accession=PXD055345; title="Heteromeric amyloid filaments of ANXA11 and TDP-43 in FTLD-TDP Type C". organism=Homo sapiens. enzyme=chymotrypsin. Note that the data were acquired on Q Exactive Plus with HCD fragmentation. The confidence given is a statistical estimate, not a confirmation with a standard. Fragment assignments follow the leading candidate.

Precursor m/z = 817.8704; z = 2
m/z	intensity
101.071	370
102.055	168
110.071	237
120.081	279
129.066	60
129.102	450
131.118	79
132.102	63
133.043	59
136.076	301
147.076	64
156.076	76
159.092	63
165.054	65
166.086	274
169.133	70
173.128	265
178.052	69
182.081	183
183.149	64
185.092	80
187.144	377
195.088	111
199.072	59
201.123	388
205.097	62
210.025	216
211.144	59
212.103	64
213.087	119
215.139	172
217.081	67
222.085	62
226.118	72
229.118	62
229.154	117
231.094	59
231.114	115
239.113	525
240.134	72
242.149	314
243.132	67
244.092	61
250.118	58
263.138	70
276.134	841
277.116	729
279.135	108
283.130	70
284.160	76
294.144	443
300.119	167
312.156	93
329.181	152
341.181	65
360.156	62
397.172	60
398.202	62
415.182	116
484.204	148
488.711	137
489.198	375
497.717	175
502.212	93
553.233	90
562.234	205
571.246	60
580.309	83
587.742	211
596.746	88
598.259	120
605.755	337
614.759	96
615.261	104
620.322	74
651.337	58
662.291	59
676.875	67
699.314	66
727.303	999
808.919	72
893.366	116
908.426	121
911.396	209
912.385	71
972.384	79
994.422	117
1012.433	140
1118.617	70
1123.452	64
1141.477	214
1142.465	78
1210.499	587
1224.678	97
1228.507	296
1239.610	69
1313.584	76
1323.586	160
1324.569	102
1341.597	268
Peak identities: b6 = 727.303; y2-18 = 276.134; y2-17 = 277.116; b11-18 = 1210.499; b2 = 239.113; y2 = 294.144; internal SL = 201.123; internal PDFE = 489.198; imm. Q = 101.071; b11-18^2 = 605.755; internal LQ = 242.149; b11 = 1228.507; imm. F = 120.081; y1 = 166.086; b12 = 1341.597; internal SL-28 = 173.128; imm. H = 110.071; b10 = 1141.477; b8 = 911.396; b10-18^2 = 562.234; b9-18^2 = 497.717; imm. E = 102.055; b12-18 = 1323.586; internal SLQ = 329.181; b9 = 1012.433; y8 = 908.426; b5 = 598.259; internal PD = 213.087; b9-18 = 994.422; b8-18 = 893.366; internal EPST = 415.182; b11^2 isotope = 615.261; b11^2 = 614.759; internal PSTES = 502.212; internal PS = 185.092; internal ES = 217.081; internal PDF = 360.156; b10^2 = 571.246; b12-18^2 = 662.291; internal ES-18 = 199.072
Proposed peptide: THPDFEPSTESLQF (0.99)
Chemical formula: C73H103N17O26
Monoisotopic mass: 1633.7260 Da
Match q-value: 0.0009
From protein: NEDD8-activating enzyme E1 catalytic subunit (UBA3, Q8TBC4)
Precursor neutral mass: 1633.726 Da
Order not shown by the fragments: T1-H2, P3-F5, P7-S8